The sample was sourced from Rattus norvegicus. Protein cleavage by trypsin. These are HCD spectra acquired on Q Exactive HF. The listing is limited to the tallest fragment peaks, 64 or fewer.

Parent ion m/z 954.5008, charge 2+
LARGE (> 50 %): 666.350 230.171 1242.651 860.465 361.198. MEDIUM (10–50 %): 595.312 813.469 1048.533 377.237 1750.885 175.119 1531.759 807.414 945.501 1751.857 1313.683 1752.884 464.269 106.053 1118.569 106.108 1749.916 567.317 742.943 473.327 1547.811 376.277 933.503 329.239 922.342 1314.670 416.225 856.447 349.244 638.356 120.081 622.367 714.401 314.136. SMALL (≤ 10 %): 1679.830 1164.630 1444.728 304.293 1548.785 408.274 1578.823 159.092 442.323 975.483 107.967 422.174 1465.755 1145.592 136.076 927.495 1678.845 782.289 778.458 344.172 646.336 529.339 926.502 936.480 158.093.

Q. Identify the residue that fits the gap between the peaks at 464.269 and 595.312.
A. Observed 131.043, residue mass 131.040, matched to methionine (M).

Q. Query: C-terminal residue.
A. Arginine (R).

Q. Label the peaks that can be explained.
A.
b(4)+	666.350
tag ion	230.171
y(11)+	1242.651
y(7)+	860.465
y(2)+	361.198
b(3)+	595.312
b(8)+	1048.533
b(1)+	377.237
y(1)+	175.119
y(14)+	1531.759
prec-H2O++	945.501
y(12)+	1313.683
b(2)+	464.269
a(3)+	567.317
b(13)+	1547.811
b(7)+	933.503
a(1)+	349.244
a(4)+	638.356
imm. F	120.081
y(13)+	1444.728
imm. W	159.092
y(8)+	975.483
y(10)+	1145.592
y(2)-NH3+	344.172
y(5)+	646.336
y(1)-NH3+	158.093

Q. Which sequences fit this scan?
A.
#1 (tmt)-FSMAPGLDLTGVEWR [almost certain, 99%]

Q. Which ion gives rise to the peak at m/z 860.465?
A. mz=860.465; ion=y(7)+; description=the last 7 residues (LTGVEWR), charge 1+

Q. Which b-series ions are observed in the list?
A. b1, b2, b3, b4, b7, b8 and b13.

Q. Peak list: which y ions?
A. y1, y2, y5, y7, y8, y10, y11, y12, y13 and y14.